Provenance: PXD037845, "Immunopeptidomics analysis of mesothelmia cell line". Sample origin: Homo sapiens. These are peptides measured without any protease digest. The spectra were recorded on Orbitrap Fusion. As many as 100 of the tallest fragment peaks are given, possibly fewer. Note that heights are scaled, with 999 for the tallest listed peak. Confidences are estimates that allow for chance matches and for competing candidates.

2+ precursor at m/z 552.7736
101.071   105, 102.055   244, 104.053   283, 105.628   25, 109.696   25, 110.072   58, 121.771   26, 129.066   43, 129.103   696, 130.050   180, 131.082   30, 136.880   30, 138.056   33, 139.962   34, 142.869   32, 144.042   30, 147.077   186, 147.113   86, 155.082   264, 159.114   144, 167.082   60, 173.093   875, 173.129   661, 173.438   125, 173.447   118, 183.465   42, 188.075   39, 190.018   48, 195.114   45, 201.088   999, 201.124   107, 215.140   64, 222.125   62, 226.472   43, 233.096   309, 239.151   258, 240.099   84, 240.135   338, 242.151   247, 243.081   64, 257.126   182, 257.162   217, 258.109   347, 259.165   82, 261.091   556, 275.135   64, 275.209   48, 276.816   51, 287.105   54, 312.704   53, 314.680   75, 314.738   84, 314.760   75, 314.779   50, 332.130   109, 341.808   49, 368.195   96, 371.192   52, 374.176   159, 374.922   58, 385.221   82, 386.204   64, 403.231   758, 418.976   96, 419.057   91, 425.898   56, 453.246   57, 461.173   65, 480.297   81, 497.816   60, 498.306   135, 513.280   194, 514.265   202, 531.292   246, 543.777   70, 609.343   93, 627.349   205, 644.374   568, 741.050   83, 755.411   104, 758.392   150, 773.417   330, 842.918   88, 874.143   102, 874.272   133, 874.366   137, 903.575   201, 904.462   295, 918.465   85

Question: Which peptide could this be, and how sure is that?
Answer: AEMELQKQQ
P(correct): 99%
Other candidates: none found

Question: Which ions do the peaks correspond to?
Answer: [(201.088, "b2"), (173.093, "a2"), (403.231, "y3"), (644.374, "y5"), (261.091, "int(EM)"), (258.109, "y2-NH3"), (773.417, "y6"), (233.096, "int(EM-CO)"), (904.462, "y7"), (104.053, "imm. M"), (242.151, "int(LQ)"), (531.292, "y4"), (102.055, "imm. E"), (257.162, "int(QK)"), (627.349, "y5-NH3"), (514.265, "y4-NH3"), (513.280, "y4-H2O"), (147.077, "y1"), (257.126, "y2-H2O"), (130.050, "y1-NH3"), (374.176, "int(MEL)"), (498.306, "int(LQKQ)"), (332.130, "b3"), (101.071, "imm. Q"), (755.411, "y6-H2O"), (385.221, "y3-H2O"), (461.173, "b4"), (275.135, "y2"), (243.081, "int(EM-H2O)"), (386.204, "y3-NH3"), (371.192, "int(ELQ)"), (129.066, "y1-H2O")]

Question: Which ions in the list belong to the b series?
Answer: b2, b3 and b4.

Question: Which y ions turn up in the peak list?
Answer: y1, y2, y3, y4, y5, y6 and y7.

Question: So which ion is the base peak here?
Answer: The ion at m/z 201.088 is b2, corresponding to the first 2 residues (AE), charge 1+.